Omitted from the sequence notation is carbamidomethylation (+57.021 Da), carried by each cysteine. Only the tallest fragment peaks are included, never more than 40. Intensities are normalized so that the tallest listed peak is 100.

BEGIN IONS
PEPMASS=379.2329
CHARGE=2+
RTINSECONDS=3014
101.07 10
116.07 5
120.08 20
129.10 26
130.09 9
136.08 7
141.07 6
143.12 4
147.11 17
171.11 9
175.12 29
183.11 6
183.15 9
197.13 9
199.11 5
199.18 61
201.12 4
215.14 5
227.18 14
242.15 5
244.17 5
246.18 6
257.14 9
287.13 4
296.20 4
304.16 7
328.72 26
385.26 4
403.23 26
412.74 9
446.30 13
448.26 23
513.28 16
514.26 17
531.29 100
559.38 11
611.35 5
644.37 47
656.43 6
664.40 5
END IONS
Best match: IIGNNVK 55%; another sequence or form 45%
Peaks accounted for: 531.29 y5; 199.18 a2; 644.37 y6; 129.10 y1-H2O; 514.26 y5-NH3; 147.11 y1; 227.18 b2; 130.09 y1-NH3; 171.11 IG internal; 246.18 y2; 611.35 b6; 143.12 IG-CO internal

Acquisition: The study's record names Homo sapiens and Mus musculus. Sample conditions: material: iPSC-derived cardiomyocytes; time: day 39 of differentiation; extract: mitochondria-enriched protein extract. The enzyme used for digestion was trypsin. Tandem mass spectra were obtained on Q Exactive.